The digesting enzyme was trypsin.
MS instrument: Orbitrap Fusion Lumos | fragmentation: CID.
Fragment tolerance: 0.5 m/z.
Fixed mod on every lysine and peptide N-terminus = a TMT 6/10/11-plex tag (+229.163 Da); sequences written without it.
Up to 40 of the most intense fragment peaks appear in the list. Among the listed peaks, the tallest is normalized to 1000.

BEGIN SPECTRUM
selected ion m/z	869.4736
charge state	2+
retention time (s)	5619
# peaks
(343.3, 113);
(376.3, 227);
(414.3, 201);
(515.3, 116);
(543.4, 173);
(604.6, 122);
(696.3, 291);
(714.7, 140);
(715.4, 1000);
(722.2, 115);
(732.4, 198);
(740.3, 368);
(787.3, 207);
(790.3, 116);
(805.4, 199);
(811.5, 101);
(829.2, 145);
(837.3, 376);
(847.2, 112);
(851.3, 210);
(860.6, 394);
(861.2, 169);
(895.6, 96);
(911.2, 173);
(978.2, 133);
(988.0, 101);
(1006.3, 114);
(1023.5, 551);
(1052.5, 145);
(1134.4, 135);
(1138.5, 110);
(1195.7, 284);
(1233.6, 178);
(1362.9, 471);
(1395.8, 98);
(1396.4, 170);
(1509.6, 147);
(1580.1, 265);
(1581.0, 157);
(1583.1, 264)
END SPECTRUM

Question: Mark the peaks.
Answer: 343.3 b1, 376.3 y1, 414.3 b2, 515.3 a3, 543.4 b3, 604.6 y3, 715.4 b5, 732.4 y4, 1023.5 y6, 1138.5 y7, 1195.7 y8, 1233.6 b9, 1395.8 y10

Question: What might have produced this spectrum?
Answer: LAEGDYQQVEK
Match probability: 0.99

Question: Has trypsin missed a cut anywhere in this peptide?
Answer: Missed cleavages: none.

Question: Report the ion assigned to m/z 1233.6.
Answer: Ion: b9. m/z: 1233.6. Corresponds to the first 9 residues (LAEGDYQQV), charge 1+.

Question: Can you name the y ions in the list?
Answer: y1, y3, y4, y6, y7, y8 and y10.

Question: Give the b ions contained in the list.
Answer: b1, b2, b3, b5 and b9.